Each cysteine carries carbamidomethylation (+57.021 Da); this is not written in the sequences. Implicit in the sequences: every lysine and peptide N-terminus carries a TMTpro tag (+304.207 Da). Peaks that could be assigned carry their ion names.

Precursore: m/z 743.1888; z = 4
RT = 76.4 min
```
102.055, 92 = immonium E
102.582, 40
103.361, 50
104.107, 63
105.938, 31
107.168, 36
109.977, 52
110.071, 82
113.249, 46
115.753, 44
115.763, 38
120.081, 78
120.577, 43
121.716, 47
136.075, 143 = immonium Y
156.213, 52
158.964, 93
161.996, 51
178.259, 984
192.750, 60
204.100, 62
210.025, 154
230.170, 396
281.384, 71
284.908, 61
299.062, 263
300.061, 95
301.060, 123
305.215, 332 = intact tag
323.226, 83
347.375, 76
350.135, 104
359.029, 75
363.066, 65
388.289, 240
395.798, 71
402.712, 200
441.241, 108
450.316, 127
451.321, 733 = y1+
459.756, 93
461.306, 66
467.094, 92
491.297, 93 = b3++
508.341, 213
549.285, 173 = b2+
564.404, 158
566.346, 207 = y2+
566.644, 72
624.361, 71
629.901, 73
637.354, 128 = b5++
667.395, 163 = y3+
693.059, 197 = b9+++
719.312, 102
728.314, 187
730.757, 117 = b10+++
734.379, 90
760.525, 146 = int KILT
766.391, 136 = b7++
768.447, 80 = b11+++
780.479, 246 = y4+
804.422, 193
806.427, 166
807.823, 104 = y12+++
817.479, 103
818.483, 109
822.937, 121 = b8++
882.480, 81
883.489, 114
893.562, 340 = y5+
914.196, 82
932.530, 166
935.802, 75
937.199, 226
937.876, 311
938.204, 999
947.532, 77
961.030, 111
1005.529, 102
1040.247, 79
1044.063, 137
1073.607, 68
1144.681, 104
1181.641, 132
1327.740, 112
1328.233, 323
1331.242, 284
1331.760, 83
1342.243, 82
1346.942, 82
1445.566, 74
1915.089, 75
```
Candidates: {"EDKYEEEIKILTDK": "99%"}
Intensity explained: 26%
Backbone bonds with an ion: 10 of 13
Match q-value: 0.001
Neutral mass: 2968.726 Da
Residues whose order the peaks leave open: E1-D2, Y4-E5

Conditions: The origin of the sample is Mus musculus. Sample conditions: material: heart. Protease for the digest: trypsin. Spectra were acquired by HCD fragmentation; the instrument was Orbitrap Fusion Lumos.